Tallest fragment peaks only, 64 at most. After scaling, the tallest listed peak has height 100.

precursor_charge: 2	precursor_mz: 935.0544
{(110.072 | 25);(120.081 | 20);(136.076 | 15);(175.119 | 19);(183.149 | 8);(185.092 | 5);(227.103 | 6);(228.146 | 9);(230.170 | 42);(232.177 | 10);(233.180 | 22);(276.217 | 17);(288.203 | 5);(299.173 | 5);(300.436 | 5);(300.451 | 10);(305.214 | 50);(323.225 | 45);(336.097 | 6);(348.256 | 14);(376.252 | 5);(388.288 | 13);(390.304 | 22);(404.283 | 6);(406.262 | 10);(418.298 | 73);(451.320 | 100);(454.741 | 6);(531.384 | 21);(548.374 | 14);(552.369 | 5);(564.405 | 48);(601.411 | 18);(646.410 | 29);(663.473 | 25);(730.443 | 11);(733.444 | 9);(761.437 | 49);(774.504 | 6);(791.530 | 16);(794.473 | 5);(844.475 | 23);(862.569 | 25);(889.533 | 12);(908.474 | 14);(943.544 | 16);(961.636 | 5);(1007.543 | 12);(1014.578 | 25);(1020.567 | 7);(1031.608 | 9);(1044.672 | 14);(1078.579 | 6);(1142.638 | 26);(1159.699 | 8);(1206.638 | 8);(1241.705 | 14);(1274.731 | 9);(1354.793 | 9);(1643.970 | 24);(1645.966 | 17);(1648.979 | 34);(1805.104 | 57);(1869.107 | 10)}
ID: (+304.21)-LIDDM(+15.99)VAQVLK(+304.21) [very high, 99%]
Formula: C71[13C]14H147N15[15N]4O24S | Calculated mass: 1868.0938 Da | Precursor error: +0.2 ppm | Matched intensity: 56% | Backbone bonds with an ion: 10 of 10 | From protein: Isocitrate dehydrogenase [NADP], mitochondrial (IDH2, P48735) | Residues: 289-299 | Protein's organism: Homo sapiens | Order not fixed by the main ion series: none
Fragment annotation: 451.320 y1 | 418.298 b1 | 305.214 whole tag | 761.437 b4 | 564.405 y2 | 646.410 b3 | 1142.638 b8-64 | 862.569 y5 | 1014.578 b7-64 | 663.473 y3 | 844.475 b5-64 | 390.304 a1 | 531.384 b2 | 943.544 b6-64 | 791.530 y4 | 1241.705 b9-64 | 908.474 b5 | 1044.672 y7-64 | 1007.543 b6 | 1869.107 precursor | 1274.731 y9-64 | 1354.793 b10-64 | 733.444 a4 | 1206.638 b8 | 1159.699 y8-64 | 774.504 y4-17 | 1078.579 b7 | 961.636 y6 | 299.173 VAQ internal

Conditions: Sample organism: Homo sapiens. Enzymatic digestion was performed using trypsin. Spectra were acquired on Q Exactive HF-X. Fragments with a clear isotope pattern were recalculated as singly charged ions.